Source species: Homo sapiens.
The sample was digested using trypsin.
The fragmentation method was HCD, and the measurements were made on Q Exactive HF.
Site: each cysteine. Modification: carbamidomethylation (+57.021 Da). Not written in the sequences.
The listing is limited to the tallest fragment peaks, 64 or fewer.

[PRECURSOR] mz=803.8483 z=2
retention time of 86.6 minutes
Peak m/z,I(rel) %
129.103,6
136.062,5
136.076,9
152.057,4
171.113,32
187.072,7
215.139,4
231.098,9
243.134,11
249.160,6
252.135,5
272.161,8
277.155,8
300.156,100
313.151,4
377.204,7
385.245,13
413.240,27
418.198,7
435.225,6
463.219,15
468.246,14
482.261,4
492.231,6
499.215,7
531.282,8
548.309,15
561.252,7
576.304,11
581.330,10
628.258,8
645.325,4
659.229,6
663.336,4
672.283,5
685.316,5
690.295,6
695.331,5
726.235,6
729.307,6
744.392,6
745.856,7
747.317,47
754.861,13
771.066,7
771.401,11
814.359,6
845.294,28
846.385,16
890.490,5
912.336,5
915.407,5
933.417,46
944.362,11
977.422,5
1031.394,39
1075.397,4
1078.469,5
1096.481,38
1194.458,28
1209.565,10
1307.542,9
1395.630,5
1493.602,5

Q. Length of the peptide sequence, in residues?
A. Number of residues: 14.

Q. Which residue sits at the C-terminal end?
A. Threonine, i.e. T.

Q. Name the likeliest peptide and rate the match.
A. LGELYSVGES[Phospho]DKET (confident, 99%)

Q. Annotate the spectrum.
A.
377.204 y3
492.231 y4
659.229 y5
845.294 y7
944.362 y8
1031.394 y9
1194.458 y10
1307.542 y11
1493.602 y13
171.113 b2
300.156 b3
413.240 b4
576.304 b5
663.336 b6
231.098 y2-H2O
561.252 y5-H3PO4
690.295 y6-H3PO4
846.385 y8-H3PO4
933.417 y9-H3PO4
1096.481 y10-H3PO4
1209.565 y11-H3PO4
1395.630 y13-H3PO4
645.325 b6-H2O
744.392 b7-H2O
695.331 b13-H3PO4^2
272.161 a3
385.245 a4
548.309 a5
754.861 precursor-H3PO4^2
187.072 internal-GE
215.139 internal-EL-CO
243.134 internal-EL
249.160 internal-LY-CO
277.155 internal-LY
463.219 internal-GELY
136.076 Imm-Y

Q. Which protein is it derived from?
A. Cadherin-8 (CDH8, P55286), residues 786 to 799.

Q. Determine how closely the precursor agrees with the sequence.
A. Against the calculated m/z of 803.8478, the error is +0.6 ppm.